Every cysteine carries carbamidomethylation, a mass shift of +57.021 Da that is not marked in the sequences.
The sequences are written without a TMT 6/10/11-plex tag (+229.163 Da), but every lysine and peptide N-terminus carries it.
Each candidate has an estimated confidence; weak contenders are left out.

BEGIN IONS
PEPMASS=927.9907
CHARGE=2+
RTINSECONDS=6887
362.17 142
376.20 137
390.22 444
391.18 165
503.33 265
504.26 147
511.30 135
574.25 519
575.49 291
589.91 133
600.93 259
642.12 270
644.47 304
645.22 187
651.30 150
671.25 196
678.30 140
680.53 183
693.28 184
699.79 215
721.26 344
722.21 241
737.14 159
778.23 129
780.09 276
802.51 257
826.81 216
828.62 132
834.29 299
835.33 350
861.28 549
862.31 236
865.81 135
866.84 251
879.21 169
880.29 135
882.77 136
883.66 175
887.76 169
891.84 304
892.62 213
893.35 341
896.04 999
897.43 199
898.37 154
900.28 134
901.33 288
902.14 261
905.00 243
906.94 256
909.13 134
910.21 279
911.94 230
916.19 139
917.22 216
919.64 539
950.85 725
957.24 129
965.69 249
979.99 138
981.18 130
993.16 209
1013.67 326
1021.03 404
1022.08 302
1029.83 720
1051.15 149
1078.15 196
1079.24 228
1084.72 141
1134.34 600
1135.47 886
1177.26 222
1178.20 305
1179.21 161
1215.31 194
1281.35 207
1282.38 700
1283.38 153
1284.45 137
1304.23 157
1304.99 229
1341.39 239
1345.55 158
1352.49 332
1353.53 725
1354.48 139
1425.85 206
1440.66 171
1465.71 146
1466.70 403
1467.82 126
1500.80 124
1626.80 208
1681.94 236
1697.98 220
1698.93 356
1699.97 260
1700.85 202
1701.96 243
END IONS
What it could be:
#1 CIAFGNEGVYVAAVR [0.90]
Molecular formula: C80[13C]4H132N21[15N]O23S; Theoretical neutral mass: 1853.9661 Da; Precursor error: +0.4 ppm; Share of listed intensity explained: 18%; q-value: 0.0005; Source protein: WD repeat-containing protein 75 (WDR75, Q8IWA0); Protein's organism: Homo sapiens; Neutral mass: 1853.967 Da
Interpreted peaks: 678.30 y6+; 834.29 y8+; 1134.34 y11+; 1281.35 y12+; 1352.49 y13+; 1465.71 y14+; 390.22 b1+; 574.25 b3+; 721.26 b4+; 778.23 b5+; 1078.15 b8+; 1177.26 b9+; 362.17 a1+; 693.28 a4+; 919.64 prec-NH3++; 391.18 b1+ isotope

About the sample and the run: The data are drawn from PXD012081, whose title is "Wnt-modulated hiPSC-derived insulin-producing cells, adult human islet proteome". This one is from Homo sapiens. Recorded for this sample: run type: fraction series; material: hiPSC-derived pancreatic endocrine cells and adult pancreatic islets (mixed in TMT pool); extract: basic pH reversed-phase peptide fraction. Digestion: trypsin. Acquisition: CID on Orbitrap Fusion. Fragment masses are of low resolution, good to about 0.5 m/z.